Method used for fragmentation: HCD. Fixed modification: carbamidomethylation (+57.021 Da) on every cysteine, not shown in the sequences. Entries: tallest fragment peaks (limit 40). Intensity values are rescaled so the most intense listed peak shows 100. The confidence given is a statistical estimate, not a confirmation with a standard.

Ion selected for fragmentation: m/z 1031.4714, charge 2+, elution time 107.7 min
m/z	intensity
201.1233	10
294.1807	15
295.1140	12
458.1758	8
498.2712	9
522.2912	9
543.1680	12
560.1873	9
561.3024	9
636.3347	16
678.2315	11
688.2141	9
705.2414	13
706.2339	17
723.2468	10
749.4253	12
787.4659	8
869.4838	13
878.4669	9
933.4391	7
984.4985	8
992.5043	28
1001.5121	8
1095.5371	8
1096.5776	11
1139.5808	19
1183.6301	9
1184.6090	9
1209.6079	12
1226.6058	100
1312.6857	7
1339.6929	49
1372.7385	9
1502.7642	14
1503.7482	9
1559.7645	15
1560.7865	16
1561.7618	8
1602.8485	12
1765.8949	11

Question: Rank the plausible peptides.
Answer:
  DTDGNGYISFNELNDLFK (confidence 99%)

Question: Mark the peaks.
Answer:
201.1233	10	internal-IS
294.1807	15	y_2
295.1140	12	?
458.1758	8	?
498.2712	9	?
522.2912	9	y_4
543.1680	12	b_6-NH3
560.1873	9	b_6
561.3024	9	?
636.3347	16	y_5
678.2315	11	?
688.2141	9	?
705.2414	13	b_7-H2O
706.2339	17	b_7-NH3
723.2468	10	b_7
749.4253	12	y_6
787.4659	8	?
869.4838	13	?
878.4669	9	y_7
933.4391	7	?
984.4985	8	?
992.5043	28	y_8
1001.5121	8	?
1095.5371	8	?
1096.5776	11	?
1139.5808	19	y_9
1183.6301	9	?
1184.6090	9	?
1209.6079	12	?
1226.6058	100	y_10
1312.6857	7	?
1339.6929	49	y_11
1372.7385	9	?
1502.7642	14	y_12
1503.7482	9	?
1559.7645	15	y_13
1560.7865	16	?
1561.7618	8	?
1602.8485	12	?
1765.8949	11	?

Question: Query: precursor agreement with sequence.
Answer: Compared with the calculated m/z (1031.4736), the error amounts to -2.2 ppm.

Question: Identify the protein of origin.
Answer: Plastin-2 (LCP1, P13796), residues 22 to 39.

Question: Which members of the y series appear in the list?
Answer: y2, y4, y5, y6, y7, y8, y9, y10, y11, y12 and y13.